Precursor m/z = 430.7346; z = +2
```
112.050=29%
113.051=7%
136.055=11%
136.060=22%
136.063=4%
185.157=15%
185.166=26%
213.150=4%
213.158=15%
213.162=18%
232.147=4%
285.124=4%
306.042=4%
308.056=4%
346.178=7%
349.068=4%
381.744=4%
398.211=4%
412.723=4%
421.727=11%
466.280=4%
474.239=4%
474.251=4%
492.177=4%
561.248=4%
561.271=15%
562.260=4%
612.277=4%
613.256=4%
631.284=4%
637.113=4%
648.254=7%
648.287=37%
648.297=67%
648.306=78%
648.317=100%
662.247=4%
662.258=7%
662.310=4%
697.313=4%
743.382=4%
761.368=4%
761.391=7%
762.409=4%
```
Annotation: y3 +NGR = 346.178 | y4 +Q = 474.239 | y5 +S = 561.271 | y6 +S = 648.306 | y7 +L = 761.391 | b2 +VL = 213.162 | y6-NH3 = 631.284 | y7-H2O = 743.382 | a2 = 185.166 | precursor-H2O++ = 421.727
Assignment: VLSSQNGR
How sure: confident
Chemical formula: C34H61N13O13
Monoisotopic mass: 859.4512 Da
Mass error: +4.0 ppm
Backbone bonds with an ion: 5 of 7
Measured neutral mass: 859.455 Da
Residues the ladder does not order: N6-R8

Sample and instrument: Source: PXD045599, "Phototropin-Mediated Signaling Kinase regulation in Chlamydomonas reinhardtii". Sample source (organism): Chlamydomonas reinhardtii. Cleavage enzyme: trypsin. For these measurements the instrument was TripleTOF 5600.